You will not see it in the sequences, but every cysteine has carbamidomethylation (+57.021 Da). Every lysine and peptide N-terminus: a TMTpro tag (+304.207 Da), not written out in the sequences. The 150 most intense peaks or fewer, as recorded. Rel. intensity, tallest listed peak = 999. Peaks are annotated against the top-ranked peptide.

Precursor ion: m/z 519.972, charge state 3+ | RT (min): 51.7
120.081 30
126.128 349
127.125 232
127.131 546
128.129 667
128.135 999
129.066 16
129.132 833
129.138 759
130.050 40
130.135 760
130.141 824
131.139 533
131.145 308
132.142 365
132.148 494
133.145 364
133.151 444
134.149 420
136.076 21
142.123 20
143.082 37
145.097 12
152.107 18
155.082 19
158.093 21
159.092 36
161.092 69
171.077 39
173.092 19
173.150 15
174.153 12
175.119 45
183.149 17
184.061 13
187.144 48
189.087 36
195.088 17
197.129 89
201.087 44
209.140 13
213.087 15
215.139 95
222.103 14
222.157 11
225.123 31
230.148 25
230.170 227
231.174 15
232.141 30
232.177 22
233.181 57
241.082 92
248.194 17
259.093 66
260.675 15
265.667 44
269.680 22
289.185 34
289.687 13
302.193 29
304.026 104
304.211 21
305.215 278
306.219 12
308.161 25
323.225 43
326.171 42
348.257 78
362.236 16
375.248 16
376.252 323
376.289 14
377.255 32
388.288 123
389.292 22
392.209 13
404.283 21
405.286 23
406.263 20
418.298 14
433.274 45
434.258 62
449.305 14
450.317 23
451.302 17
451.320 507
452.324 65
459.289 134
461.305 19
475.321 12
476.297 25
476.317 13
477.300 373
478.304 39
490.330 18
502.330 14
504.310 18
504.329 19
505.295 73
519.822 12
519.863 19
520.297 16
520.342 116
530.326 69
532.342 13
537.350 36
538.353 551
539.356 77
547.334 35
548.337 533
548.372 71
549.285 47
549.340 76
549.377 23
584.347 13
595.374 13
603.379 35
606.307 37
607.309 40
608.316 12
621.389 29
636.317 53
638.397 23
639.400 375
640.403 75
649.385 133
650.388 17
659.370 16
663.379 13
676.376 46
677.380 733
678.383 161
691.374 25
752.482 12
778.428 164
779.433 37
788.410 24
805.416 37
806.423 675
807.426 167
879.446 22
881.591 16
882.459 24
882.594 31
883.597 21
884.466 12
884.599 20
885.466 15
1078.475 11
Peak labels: 451.320 y1 +K, 538.353 y2 +S, 269.680 y2++, 639.400 y3 +T, 752.482 y4 +I, 376.252 b1 +A, 477.300 b2 +T, 548.337 b3 +A, 677.380 b4 +E, 806.423 b5 +E, 520.342 y2-H2O, 260.675 y2-H2O++, 621.389 y3-H2O, 459.289 b2-H2O, 530.326 b3-H2O, 659.370 b4-H2O, 788.410 b5-H2O, 348.257 a1, 449.305 a2, 649.385 a4, 778.428 a5, 145.097 internal-TA-CO, 155.082 internal-TA-H2O, 161.092 internal-TS-CO, 171.077 internal-TS-H2O, 173.092 internal-TA, 187.144 internal-IT-CO, 189.087 internal-TS, 197.129 internal-IT-H2O, 201.087 internal-AE, 215.139 internal-IT, 241.082 internal-EE-H2O, 259.093 internal-EE, 305.215 whole tag, 126.128 tag reporter, 127.125 tag reporter, 127.131 tag reporter, 128.129 tag reporter, 128.135 tag reporter, 129.132 tag reporter, 129.138 tag reporter, 130.135 tag reporter, 130.141 tag reporter, 131.139 tag reporter, 131.145 tag reporter, 132.142 tag reporter, 132.148 tag reporter, 133.145 tag reporter, 133.151 tag reporter, 134.149 tag reporter, 306.219 whole tag isotope, 377.255 b1 isotope, 452.324 y1 isotope, 478.304 b2 isotope, 539.356 y2 isotope, 549.340 b3 isotope, 640.403 y3 isotope, 650.388 a4 isotope, 678.383 b4 isotope, 779.433 a5 isotope, 807.426 b5 isotope
Proposed peptides: {"ATAEEITSK": "near certain"}
Modifications: only the fixed ones | Calculated mass: 1556.8907 Da | Bond coverage: 8 of 8 | From protein: 2,4-dienoyl-CoA reductase [(3E)-enoyl-CoA-producing], mitochondrial (Decr1, Q64591) | Position in protein: 98-106 | Species: Rattus norvegicus | Neutral mass: 1556.894 Da

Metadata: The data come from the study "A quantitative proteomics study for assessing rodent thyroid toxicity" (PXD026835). The specimen is from Rattus norvegicus. Experimental condition: strain: Wistar (RjHan:WI), male; material: liver; fraction: 1. Digestion enzyme: trypsin. Spectra from Q Exactive HF, fragmentation method HCD.